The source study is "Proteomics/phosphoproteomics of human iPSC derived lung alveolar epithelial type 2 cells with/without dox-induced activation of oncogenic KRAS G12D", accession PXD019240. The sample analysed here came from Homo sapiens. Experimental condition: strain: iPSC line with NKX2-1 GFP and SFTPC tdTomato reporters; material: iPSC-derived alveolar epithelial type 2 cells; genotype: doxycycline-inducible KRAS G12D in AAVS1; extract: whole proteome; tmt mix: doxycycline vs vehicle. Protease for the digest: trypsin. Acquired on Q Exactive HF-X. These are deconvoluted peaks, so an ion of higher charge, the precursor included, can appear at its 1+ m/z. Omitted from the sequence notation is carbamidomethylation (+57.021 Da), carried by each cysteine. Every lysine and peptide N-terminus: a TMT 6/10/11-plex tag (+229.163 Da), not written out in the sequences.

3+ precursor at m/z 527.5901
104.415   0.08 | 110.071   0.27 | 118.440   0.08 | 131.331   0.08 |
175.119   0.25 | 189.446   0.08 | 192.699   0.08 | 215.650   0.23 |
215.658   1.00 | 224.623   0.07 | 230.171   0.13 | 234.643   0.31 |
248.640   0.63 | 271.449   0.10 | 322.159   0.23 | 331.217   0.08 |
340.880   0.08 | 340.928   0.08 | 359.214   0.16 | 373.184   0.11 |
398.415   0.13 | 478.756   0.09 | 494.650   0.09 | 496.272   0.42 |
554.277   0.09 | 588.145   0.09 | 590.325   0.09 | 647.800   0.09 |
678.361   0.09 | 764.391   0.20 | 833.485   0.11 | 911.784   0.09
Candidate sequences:
1) EHM(ox)SSSSSLQSR | very high
Elemental formula: C59[13C]4H106N19[15N]O25S
Theoretical neutral mass: 1579.7463 Da
Intensity explained: 45%
Bonds covered: 6 of 11
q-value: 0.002
Protein: Histone deacetylase complex subunit SAP130 (SAP130, Q9H0E3)
Position in protein: 78-89
Neutral mass: 1579.748 Da
Residues the ladder does not order: S8-S11
Peak identities: [(175.119, "y1"), (590.325, "y5"), (764.391, "y7"), (359.214, "b1"), (496.272, "b2"), (248.640, "b2^2"), (322.159, "b3^2"), (373.184, "y3-NH3"), (331.217, "a1"), (110.071, "H immonium"), (230.171, "whole tag")]